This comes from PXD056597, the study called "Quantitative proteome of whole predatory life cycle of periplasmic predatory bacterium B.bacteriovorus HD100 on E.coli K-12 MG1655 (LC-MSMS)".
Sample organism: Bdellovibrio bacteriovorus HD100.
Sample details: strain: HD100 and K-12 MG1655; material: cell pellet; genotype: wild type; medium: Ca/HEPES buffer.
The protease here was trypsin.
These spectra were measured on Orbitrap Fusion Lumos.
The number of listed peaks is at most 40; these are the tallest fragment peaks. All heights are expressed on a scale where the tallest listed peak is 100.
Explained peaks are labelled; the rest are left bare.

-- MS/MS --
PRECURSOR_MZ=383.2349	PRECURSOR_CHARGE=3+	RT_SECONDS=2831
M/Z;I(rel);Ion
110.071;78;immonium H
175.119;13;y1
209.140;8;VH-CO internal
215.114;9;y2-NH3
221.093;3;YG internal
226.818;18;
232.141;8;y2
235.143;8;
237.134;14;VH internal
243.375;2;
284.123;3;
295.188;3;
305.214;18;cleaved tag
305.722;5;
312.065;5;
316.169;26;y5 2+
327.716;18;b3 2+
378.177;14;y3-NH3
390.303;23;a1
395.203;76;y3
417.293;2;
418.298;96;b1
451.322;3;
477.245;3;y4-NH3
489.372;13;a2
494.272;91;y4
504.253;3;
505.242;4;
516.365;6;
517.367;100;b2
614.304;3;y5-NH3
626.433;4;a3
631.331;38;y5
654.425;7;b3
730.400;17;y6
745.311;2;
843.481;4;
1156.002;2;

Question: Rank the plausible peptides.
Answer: [TMTpro]-LVHVYGR (99%)

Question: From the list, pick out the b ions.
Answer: b1, b2 and b3.

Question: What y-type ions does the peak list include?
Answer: y1, y2, y3, y4, y5 and y6.

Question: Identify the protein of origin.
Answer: Peptidase M12A domain-containing protein (Bd0056, Q6MRM0), residues 299 to 305.

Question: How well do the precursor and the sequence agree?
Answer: Expected m/z 383.2351; deviation -0.5 ppm.